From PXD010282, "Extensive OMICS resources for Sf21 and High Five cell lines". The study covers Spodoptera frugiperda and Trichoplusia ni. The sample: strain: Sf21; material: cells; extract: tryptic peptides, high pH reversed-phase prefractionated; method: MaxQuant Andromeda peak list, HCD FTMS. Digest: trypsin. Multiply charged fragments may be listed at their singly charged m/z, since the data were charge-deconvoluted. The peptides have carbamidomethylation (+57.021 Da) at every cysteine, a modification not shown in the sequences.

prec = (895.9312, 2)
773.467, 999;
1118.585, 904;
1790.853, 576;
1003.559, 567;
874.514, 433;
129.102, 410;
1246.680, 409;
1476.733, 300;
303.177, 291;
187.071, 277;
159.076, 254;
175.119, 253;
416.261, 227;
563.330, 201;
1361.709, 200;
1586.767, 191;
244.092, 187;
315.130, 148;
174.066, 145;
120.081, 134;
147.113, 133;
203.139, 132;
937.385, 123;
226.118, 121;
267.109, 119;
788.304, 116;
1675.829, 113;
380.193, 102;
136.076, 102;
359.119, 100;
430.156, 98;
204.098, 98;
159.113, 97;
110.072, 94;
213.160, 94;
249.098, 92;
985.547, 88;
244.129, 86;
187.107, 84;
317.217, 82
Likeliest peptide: DAQDDKDETPLFLGAR
Posterior probability: 0.99
Mods: none
Molecular formula: C76H119N21O29
Theoretical neutral mass: 1789.8483 Da
Intensity explained: 76%
Cleavages seen: 13 of 15
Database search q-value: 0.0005
Order not fixed by the main ion series: P10-L11, G14-A15
Peak assignments: {"120.081": "F immonium", "159.076": "a2", "175.119": "y1", "187.071": "b2", "244.092": "internal QD", "244.129": "internal DK", "303.177": "y3", "315.130": "b3", "359.119": "internal QDD", "416.261": "y4", "430.156": "b4", "563.330": "y5", "773.467": "y7", "788.304": "b7", "874.514": "y8", "985.547": "y9-H2O", "1003.559": "y9", "1118.585": "y10", "1246.680": "y11", "1361.709": "y12", "1476.733": "y13", "1675.829": "y15", "1790.853": "parent"}